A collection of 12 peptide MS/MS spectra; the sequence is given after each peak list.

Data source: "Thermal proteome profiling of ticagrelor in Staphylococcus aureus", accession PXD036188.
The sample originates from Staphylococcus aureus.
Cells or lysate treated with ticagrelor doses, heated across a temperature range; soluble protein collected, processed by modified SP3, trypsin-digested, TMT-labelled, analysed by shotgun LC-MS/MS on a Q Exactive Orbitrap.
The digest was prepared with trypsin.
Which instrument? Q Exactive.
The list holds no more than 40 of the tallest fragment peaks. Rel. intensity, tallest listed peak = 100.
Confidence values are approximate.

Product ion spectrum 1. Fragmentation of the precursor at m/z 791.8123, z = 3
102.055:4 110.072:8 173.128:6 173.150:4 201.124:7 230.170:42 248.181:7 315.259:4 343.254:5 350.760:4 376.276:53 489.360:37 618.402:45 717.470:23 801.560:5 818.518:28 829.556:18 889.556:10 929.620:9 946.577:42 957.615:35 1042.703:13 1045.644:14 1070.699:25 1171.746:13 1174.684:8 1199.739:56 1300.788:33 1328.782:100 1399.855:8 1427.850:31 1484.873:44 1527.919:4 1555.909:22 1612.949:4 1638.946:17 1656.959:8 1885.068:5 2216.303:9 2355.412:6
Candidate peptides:
  [TMT6plex]-LK[TMT6plex]EQLEEVGATVELK[TMT6plex] [99%]
PTMs: a TMT 6/10/11-plex tag on the N-terminus, a TMT 6/10/11-plex tag on K2 and a TMT 6/10/11-plex tag on K15
From protein: Large ribosomal subunit protein bL12 (rplL, P66061)
Order not shown by the fragments: none
Interpreted peaks:
102.055 4 imm. E
110.072 8 unknown
173.128 6 int TV-CO
173.150 4 unknown
201.124 7 int TV
230.170 42 whole tag
248.181 7 unknown
315.259 4 a1
343.254 5 b1
350.760 4 b2++
376.276 53 y1
489.360 37 y2
618.402 45 y3
717.470 23 y4
801.560 5 a3
818.518 28 y5
829.556 18 b3
889.556 10 y6
929.620 9 a4
946.577 42 y7
957.615 35 b4
1042.703 13 a5
1045.644 14 y8
1070.699 25 b5
1171.746 13 a6
1174.684 8 y9
1199.739 56 b6
1300.788 33 a7
1328.782 100 b7
1399.855 8 a8
1427.850 31 b8
1484.873 44 b9
1527.919 4 a10
1555.909 22 b10
1612.949 4 unknown
1638.946 17 b11-H2O
1656.959 8 b11
1885.068 5 b13
2216.303 9 unknown
2355.412 6 unknown

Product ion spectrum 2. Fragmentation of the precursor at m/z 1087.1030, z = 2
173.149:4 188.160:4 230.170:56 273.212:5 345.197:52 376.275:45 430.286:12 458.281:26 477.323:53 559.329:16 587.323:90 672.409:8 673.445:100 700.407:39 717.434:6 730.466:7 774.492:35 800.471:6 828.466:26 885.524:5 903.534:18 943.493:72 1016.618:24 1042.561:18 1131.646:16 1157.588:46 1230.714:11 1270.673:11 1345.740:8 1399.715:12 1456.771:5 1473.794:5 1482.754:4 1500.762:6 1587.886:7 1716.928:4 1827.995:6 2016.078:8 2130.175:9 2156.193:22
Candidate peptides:
  [TMT6plex]-DLELQDVDIETPVTK[TMT6plex] [99%]
PTMs: a TMT 6/10/11-plex tag on the N-terminus and a TMT 6/10/11-plex tag on K15
From protein: Uracil phosphoribosyltransferase (upp, P67395)
Order not shown by the fragments: P12-V13
Interpreted peaks:
173.149 4 unknown
188.160 4 unknown
230.170 56 whole tag
273.212 5 unknown
345.197 52 b1
376.275 45 y1
430.286 12 a2
458.281 26 b2
477.323 53 y2
559.329 16 a3
587.323 90 b3
672.409 8 a4
673.445 100 y4
700.407 39 b4
717.434 6 unknown
730.466 7 unknown
774.492 35 y5
800.471 6 a5
828.466 26 b5
885.524 5 y6-H2O
903.534 18 y6
943.493 72 b6
1016.618 24 y7
1042.561 18 b7
1131.646 16 y8
1157.588 46 b8
1230.714 11 y9
1270.673 11 b9
1345.740 8 y10
1399.715 12 b10
1456.771 5 y11-NH3
1473.794 5 y11
1482.754 4 b11-H2O
1500.762 6 b11
1587.886 7 unknown
1716.928 4 unknown
1827.995 6 unknown
2016.078 8 unknown
2130.175 9 unknown
2156.193 22 unknown

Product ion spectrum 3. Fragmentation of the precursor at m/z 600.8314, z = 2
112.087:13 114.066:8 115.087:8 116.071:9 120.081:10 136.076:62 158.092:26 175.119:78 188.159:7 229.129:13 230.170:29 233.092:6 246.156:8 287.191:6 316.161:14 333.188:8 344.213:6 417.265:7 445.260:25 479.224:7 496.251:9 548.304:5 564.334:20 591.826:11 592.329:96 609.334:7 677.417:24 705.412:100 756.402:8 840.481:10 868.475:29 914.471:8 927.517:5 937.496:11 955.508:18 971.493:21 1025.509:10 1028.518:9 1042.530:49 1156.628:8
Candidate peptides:
  [TMT6plex]-GGTFLYSAR [99%]
PTMs: a TMT 6/10/11-plex tag on the N-terminus
From protein: ATP-dependent 6-phosphofructokinase (pfkA, P65694)
Order not shown by the fragments: none
Interpreted peaks:
112.087 13 imm. R-NH3
114.066 8 unknown
115.087 8 unknown
116.071 9 unknown
120.081 10 imm. F
136.076 62 imm. Y
158.092 26 y1-NH3
175.119 78 y1
188.159 7 unknown
229.129 13 y2-NH3
230.170 29 whole tag
233.092 6 unknown
246.156 8 y2
287.191 6 b1
316.161 14 y3-NH3
333.188 8 y3
344.213 6 b2
417.265 7 a3
445.260 25 b3
479.224 7 y4-NH3
496.251 9 y4
548.304 5 unknown
564.334 20 a4
591.826 11 parent-H2O++
592.329 96 b4
609.334 7 y5
677.417 24 a5
705.412 100 b5
756.402 8 y6
840.481 10 a6
868.475 29 b6
914.471 8 y8
927.517 5 a7
937.496 11 b7-H2O
955.508 18 b7
971.493 21 unknown
1025.509 10 unknown
1028.518 9 unknown
1042.530 49 unknown
1156.628 8 unknown

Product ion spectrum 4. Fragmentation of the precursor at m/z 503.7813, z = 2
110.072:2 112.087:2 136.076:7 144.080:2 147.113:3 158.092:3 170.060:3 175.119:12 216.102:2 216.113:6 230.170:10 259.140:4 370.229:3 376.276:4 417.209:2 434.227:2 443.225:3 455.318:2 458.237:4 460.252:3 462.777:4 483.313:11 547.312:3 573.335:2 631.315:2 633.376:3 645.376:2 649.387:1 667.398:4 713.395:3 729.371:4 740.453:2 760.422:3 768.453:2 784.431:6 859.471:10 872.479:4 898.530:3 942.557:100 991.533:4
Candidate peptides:
  [TMT6plex]-GM[Oxidation]LPSTR [90%]
PTMs: a TMT 6/10/11-plex tag on the N-terminus and oxidation on M2
From protein: Large ribosomal subunit protein uL13 (rplM, Q99S51)
Order not shown by the fragments: G1-M2, P4-T6
Interpreted peaks:
110.072 2 unknown
112.087 2 imm. R-NH3
136.076 7 unknown
144.080 2 unknown
147.113 3 unknown
158.092 3 y1-NH3
170.060 3 unknown
175.119 12 y1
216.102 2 unknown
216.113 6 unknown
230.170 10 whole tag
259.140 4 y2-NH3
370.229 3 b2-CH4SO
376.276 4 unknown
417.209 2 unknown
434.227 2 b2
443.225 3 y4-NH3
455.318 2 unknown
458.237 4 unknown
460.252 3 y4
462.777 4 unknown
483.313 11 b3-CH4SO
547.312 3 b3
573.335 2 y5
631.315 2 unknown
633.376 3 unknown
645.376 2 unknown
649.387 1 unknown
667.398 4 b5-CH4SO
713.395 3 unknown
729.371 4 unknown
740.453 2 unknown
760.422 3 unknown
768.453 2 unknown
784.431 6 unknown
859.471 10 unknown
872.479 4 unknown
898.530 3 unknown
942.557 100 unknown
991.533 4 unknown

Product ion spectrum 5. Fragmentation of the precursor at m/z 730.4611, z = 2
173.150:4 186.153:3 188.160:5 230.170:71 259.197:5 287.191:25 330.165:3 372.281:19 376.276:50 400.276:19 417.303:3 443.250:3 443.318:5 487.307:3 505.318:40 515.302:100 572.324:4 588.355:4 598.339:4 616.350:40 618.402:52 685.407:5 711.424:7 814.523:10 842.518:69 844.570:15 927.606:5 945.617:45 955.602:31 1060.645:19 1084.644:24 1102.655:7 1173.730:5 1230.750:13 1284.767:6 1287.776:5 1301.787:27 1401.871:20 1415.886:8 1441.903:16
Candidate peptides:
  [TMT6plex]-GIDTLIIEK[TMT6plex] [99%]
PTMs: a TMT 6/10/11-plex tag on the N-terminus and a TMT 6/10/11-plex tag on K9
Order not shown by the fragments: none
Interpreted peaks:
173.150 4 unknown
186.153 3 unknown
188.160 5 unknown
230.170 71 whole tag
259.197 5 a1
287.191 25 b1
330.165 3 int IDT
372.281 19 a2
376.276 50 y1
400.276 19 b2
417.303 3 unknown
443.250 3 int IDTL
443.318 5 unknown
487.307 3 a3
505.318 40 y2
515.302 100 b3
572.324 4 unknown
588.355 4 a4
598.339 4 b4-H2O
616.350 40 b4
618.402 52 y3
685.407 5 unknown
711.424 7 b5-H2O
814.523 10 a6
842.518 69 b6
844.570 15 y5
927.606 5 y6-H2O
945.617 45 y6
955.602 31 b7
1060.645 19 y7
1084.644 24 b8
1102.655 7 unknown
1173.730 5 y8
1230.750 13 unknown
1284.767 6 unknown
1287.776 5 unknown
1301.787 27 unknown
1401.871 20 unknown
1415.886 8 unknown
1441.903 16 unknown

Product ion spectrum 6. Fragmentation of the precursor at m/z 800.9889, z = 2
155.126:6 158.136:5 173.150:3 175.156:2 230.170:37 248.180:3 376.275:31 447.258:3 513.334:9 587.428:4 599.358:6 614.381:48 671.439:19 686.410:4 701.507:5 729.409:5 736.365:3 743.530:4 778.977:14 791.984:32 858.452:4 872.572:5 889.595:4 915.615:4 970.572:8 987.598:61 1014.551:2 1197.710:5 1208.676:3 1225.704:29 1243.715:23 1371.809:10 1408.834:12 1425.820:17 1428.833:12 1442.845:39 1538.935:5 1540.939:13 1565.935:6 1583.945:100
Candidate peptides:
  [TMT6plex]-K[TMT6plex]REDTHK[TMT6plex] [99%]
PTMs: a TMT 6/10/11-plex tag on the N-terminus, a TMT 6/10/11-plex tag on K1 and a TMT 6/10/11-plex tag on K7
From protein: Small ribosomal subunit protein uS7 (rpsG, P66615)
Order not shown by the fragments: none
Interpreted peaks:
155.126 6 unknown
158.136 5 unknown
173.150 3 unknown
175.156 2 unknown
230.170 37 whole tag
248.180 3 unknown
376.275 31 y1
447.258 3 unknown
513.334 9 y2
587.428 4 b1
599.358 6 unknown
614.381 48 y3
671.439 19 unknown
686.410 4 unknown
701.507 5 unknown
729.409 5 y4
736.365 3 unknown
743.530 4 b2
778.977 14 unknown
791.984 32 parent-H2O++
858.452 4 y5
872.572 5 b3
889.595 4 unknown
915.615 4 unknown
970.572 8 b4-NH3
987.598 61 b4
1014.551 2 y6
1197.710 5 a6
1208.676 3 b6-NH3
1225.704 29 b6
1243.715 23 unknown
1371.809 10 unknown
1408.834 12 unknown
1425.820 17 unknown
1428.833 12 unknown
1442.845 39 unknown
1538.935 5 unknown
1540.939 13 unknown
1565.935 6 unknown
1583.945 100 unknown

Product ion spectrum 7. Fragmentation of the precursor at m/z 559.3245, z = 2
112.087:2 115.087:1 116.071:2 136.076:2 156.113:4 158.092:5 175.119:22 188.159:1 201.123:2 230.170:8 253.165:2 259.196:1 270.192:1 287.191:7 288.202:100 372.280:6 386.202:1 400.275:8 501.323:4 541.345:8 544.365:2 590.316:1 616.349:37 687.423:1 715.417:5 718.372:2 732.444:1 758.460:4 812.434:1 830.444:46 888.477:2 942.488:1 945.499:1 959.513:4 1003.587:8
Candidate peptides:
  [TMT6plex]-GITDVDLR [99%]
PTMs: a TMT 6/10/11-plex tag on the N-terminus
Order not shown by the fragments: none
Interpreted peaks:
112.087 2 imm. R-NH3
115.087 1 unknown
116.071 2 unknown
136.076 2 unknown
156.113 4 unknown
158.092 5 y1-NH3
175.119 22 y1
188.159 1 unknown
201.123 2 unknown
230.170 8 whole tag
253.165 2 unknown
259.196 1 a1
270.192 1 y2-H2O
287.191 7 b1
288.202 100 y2
372.280 6 a2
386.202 1 y3-NH3
400.275 8 b2
501.323 4 b3
541.345 8 unknown
544.365 2 unknown
590.316 1 unknown
616.349 37 b4
687.423 1 a5
715.417 5 b5
718.372 2 y6
732.444 1 unknown
758.460 4 unknown
812.434 1 b6-H2O
830.444 46 b6
888.477 2 unknown
942.488 1 unknown
945.499 1 unknown
959.513 4 unknown
1003.587 8 unknown

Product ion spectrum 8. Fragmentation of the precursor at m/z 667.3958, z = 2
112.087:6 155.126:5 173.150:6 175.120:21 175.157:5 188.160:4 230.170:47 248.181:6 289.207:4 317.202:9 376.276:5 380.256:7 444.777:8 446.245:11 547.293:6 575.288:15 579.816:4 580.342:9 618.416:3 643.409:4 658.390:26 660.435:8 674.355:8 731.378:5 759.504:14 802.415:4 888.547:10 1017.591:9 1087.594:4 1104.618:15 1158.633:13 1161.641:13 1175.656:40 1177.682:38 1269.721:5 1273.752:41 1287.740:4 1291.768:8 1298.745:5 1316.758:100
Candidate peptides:
  [TMT6plex]-SEEVGAK[TMT6plex]R [99%]
PTMs: a TMT 6/10/11-plex tag on the N-terminus and a TMT 6/10/11-plex tag on K7
From protein: Transcription termination/antitermination protein NusG (nusG, P0A095)
Order not shown by the fragments: none
Interpreted peaks:
112.087 6 imm. R-NH3
155.126 5 unknown
173.150 6 unknown
175.120 21 y1
175.157 5 unknown
188.160 4 unknown
230.170 47 whole tag
248.181 6 unknown
289.207 4 a1
317.202 9 b1
376.276 5 unknown
380.256 7 y5++
444.777 8 y6++
446.245 11 b2
547.293 6 a3
575.288 15 b3
579.816 4 unknown
580.342 9 b7++
618.416 3 unknown
643.409 4 y4-NH3
658.390 26 parent-H2O++
660.435 8 y4
674.355 8 b4
731.378 5 b5
759.504 14 y5
802.415 4 b6
888.547 10 y6
1017.591 9 y7
1087.594 4 unknown
1104.618 15 unknown
1158.633 13 unknown
1161.641 13 unknown
1175.656 40 unknown
1177.682 38 unknown
1269.721 5 unknown
1273.752 41 unknown
1287.740 4 unknown
1291.768 8 unknown
1298.745 5 unknown
1316.758 100 unknown

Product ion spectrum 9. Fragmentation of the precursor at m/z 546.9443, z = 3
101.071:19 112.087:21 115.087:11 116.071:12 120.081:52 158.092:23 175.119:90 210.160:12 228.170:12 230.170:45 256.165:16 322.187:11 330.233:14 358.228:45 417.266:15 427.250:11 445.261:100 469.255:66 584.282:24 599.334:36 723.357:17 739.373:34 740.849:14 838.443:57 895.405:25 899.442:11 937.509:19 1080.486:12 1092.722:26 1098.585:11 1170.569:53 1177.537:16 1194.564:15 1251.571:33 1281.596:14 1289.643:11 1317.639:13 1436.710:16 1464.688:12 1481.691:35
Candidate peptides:
  [TMT6plex]-QSPGQGDRDFFR [99%]
PTMs: a TMT 6/10/11-plex tag on the N-terminus
Order not shown by the fragments: P3-G4, Q5-D7
Interpreted peaks:
101.071 19 imm. Q
112.087 21 imm. R-NH3
115.087 11 unknown
116.071 12 unknown
120.081 52 imm. F
158.092 23 y1-NH3
175.119 90 y1
210.160 12 unknown
228.170 12 unknown
230.170 45 whole tag
256.165 16 unknown
322.187 11 y2
330.233 14 a1
358.228 45 b1
417.266 15 a2
427.250 11 b2-H2O
445.261 100 b2
469.255 66 y3
584.282 24 y4
599.334 36 b4
723.357 17 y5-NH3
739.373 34 unknown
740.849 14 unknown
838.443 57 unknown
895.405 25 y7-NH3
899.442 11 b7
937.509 19 unknown
1080.486 12 y9-NH3
1092.722 26 unknown
1098.585 11 unknown
1170.569 53 b9
1177.537 16 y10-NH3
1194.564 15 y10
1251.571 33 unknown
1281.596 14 y11
1289.643 11 a10
1317.639 13 b10
1436.710 16 unknown
1464.688 12 unknown
1481.691 35 unknown

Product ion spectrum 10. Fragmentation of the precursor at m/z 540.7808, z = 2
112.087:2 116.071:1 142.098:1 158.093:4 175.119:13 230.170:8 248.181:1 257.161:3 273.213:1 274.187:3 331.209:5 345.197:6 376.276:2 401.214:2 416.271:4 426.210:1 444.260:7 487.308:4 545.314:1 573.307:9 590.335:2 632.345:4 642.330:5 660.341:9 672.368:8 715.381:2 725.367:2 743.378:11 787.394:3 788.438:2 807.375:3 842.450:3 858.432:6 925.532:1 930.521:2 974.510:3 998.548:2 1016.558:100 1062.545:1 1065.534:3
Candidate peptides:
  [TMT6plex]-DVESM[Oxidation]VR [99%]
PTMs: a TMT 6/10/11-plex tag on the N-terminus and oxidation on M5
From protein: ATP-dependent protease ATPase subunit HslU (hslU, P63796)
Order not shown by the fragments: V2-E3
Interpreted peaks:
112.087 2 imm. R-NH3
116.071 1 unknown
142.098 1 unknown
158.093 4 y1-NH3
175.119 13 y1
230.170 8 whole tag
248.181 1 unknown
257.161 3 y2-NH3
273.213 1 unknown
274.187 3 y2
331.209 5 unknown
345.197 6 b1
376.276 2 unknown
401.214 2 unknown
416.271 4 a2
426.210 1 unknown
444.260 7 unknown
487.308 4 unknown
545.314 1 a3
573.307 9 b3
590.335 2 unknown
632.345 4 a4
642.330 5 b4-H2O
660.341 9 b4
672.368 8 y6-CH4SO
715.381 2 unknown
725.367 2 unknown
743.378 11 b5-CH4SO
787.394 3 unknown
788.438 2 unknown
807.375 3 b5
842.450 3 b6-CH4SO
858.432 6 unknown
925.532 1 unknown
930.521 2 unknown
974.510 3 unknown
998.548 2 unknown
1016.558 100 unknown
1062.545 1 unknown
1065.534 3 unknown

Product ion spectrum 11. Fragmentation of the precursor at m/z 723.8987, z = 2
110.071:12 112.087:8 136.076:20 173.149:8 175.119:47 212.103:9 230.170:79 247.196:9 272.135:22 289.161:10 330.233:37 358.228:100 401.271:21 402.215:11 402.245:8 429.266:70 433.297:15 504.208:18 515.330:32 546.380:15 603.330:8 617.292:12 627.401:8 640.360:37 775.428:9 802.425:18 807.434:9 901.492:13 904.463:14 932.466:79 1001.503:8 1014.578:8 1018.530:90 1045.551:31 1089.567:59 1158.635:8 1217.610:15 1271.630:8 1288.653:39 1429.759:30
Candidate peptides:
  [TMT6plex]-QAPNYEIINR [99%]
PTMs: a TMT 6/10/11-plex tag on the N-terminus
Order not shown by the fragments: P3-N4, Y5-E6
Interpreted peaks:
110.071 12 unknown
112.087 8 imm. R-NH3
136.076 20 imm. Y
173.149 8 unknown
175.119 47 y1
212.103 9 int PN
230.170 79 whole tag
247.196 9 unknown
272.135 22 y2-NH3
289.161 10 y2
330.233 37 a1
358.228 100 b1
401.271 21 a2
402.215 11 unknown
402.245 8 y3
429.266 70 b2
433.297 15 unknown
504.208 18 int PNYE
515.330 32 y4
546.380 15 unknown
603.330 8 unknown
617.292 12 int PNYEI
627.401 8 unknown
640.360 37 b4
775.428 9 unknown
802.425 18 unknown
807.434 9 y6
901.492 13 unknown
904.463 14 unknown
932.466 79 b6
1001.503 8 y8-NH3
1014.578 8 unknown
1018.530 90 y8
1045.551 31 b7
1089.567 59 y9
1158.635 8 b8
1217.610 15 unknown
1271.630 8 unknown
1288.653 39 unknown
1429.759 30 unknown

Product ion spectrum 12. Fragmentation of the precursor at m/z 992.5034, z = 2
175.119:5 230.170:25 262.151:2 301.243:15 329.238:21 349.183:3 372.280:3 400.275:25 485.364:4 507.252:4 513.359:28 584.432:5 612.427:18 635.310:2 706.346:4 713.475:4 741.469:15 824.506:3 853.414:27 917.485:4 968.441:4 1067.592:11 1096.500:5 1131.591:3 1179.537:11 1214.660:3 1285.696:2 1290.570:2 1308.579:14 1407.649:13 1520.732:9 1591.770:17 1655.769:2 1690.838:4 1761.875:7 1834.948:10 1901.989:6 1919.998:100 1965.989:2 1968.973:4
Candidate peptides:
  [TMT6plex]-VALVEM[Oxidation]QDFAQGTSSR [99%]
PTMs: a TMT 6/10/11-plex tag on the N-terminus and oxidation on M6
From protein: Aerobic glycerol-3-phosphate dehydrogenase (glpD, Q99UH2)
Order not shown by the fragments: G12-T13
Interpreted peaks:
175.119 5 y1
230.170 25 whole tag
262.151 2 y2
301.243 15 a1
329.238 21 b1
349.183 3 y3
372.280 3 a2
400.275 25 b2
485.364 4 a3
507.252 4 y5
513.359 28 b3
584.432 5 a4
612.427 18 b4
635.310 2 y6
706.346 4 y7
713.475 4 a5
741.469 15 b5
824.506 3 b6-CH4SO
853.414 27 y8
917.485 4 unknown
968.441 4 y9
1067.592 11 b8-CH4SO
1096.500 5 y10
1131.591 3 b8
1179.537 11 y11-CH4SO
1214.660 3 b9-CH4SO
1285.696 2 b10-CH4SO
1290.570 2 unknown
1308.579 14 y12-CH4SO
1407.649 13 y13-CH4SO
1520.732 9 y14-CH4SO
1591.770 17 y15-CH4SO
1655.769 2 y15
1690.838 4 unknown
1761.875 7 unknown
1834.948 10 unknown
1901.989 6 unknown
1919.998 100 unknown
1965.989 2 unknown
1968.973 4 unknown